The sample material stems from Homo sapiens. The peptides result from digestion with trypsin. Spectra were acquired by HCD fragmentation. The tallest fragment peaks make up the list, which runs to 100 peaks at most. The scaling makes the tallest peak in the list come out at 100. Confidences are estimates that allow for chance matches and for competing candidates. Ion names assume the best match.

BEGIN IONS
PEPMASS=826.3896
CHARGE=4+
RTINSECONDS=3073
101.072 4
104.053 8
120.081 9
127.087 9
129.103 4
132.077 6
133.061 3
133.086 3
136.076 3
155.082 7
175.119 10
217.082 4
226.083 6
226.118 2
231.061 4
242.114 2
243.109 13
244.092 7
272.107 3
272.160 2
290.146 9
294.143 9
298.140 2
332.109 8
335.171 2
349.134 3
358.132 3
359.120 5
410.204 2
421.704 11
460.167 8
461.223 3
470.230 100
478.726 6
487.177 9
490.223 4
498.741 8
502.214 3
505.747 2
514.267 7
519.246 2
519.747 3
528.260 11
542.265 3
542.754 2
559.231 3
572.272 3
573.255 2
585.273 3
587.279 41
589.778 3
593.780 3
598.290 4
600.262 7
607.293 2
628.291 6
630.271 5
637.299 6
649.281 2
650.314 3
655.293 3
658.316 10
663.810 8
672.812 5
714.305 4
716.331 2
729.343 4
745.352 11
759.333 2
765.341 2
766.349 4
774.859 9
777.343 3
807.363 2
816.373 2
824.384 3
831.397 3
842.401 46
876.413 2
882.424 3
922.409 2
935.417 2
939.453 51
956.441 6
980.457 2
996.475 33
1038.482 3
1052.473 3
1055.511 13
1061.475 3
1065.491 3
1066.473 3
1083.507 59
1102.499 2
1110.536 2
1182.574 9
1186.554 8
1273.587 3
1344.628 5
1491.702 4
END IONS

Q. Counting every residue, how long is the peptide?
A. Its length is 31 residues.

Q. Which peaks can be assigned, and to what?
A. 101.072 Imm-Q | 104.053 Imm-M | 120.081 Imm-F | 127.087 internal GP-CO | 155.082 internal GP | 175.119 y1 | 217.082 internal TD | 226.083 b2-NH3 | 231.061 internal DD | 242.114 internal SGP | 243.109 b2 | 244.092 internal QD | 272.160 internal GLT | 290.146 y2 | 294.143 y5^2+ | 298.140 internal PAE | 332.109 internal TDD | 358.132 b3 | 359.120 internal DDQ | 421.704 b7^2+ | 460.167 internal TDDQ | 461.223 y9-H2O^2+ | 470.230 y9^2+ | 478.726 b8^2+ | 487.177 b4 | 490.223 y4 | 498.741 y10^2+ | 519.747 b9-NH3^2+ | 528.260 b9^2+ | 572.272 a5 | 587.279 y5 | 593.780 b10^2+ | 600.262 b5 | 628.291 b11-H2O^2+ | 637.299 b11^2+ | 658.316 y6 | 663.810 b12-H2O^2+ | 672.812 b12^2+ | 714.305 b6 | 745.352 y7 | 766.349 b14-NH3^2+ | 774.859 b14^2+ | 824.384 b7-H2O | 831.397 b15^2+ | 842.401 b7 | 939.453 y9 | 956.441 b8 | 996.475 y10 | 1038.482 b9-NH3 | 1052.473 b19-NH3^2+ | 1055.511 b9 | 1065.491 y11-H2O | 1066.473 y11-NH3 | 1083.507 y11 | 1182.574 y12 | 1186.554 b10 | 1273.587 b11 | 1344.628 b12 | 1491.702 b13

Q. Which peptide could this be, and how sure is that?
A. NQDEINKNVMSAFGLTDDQVSGPPSAPAEDR
Certainty: high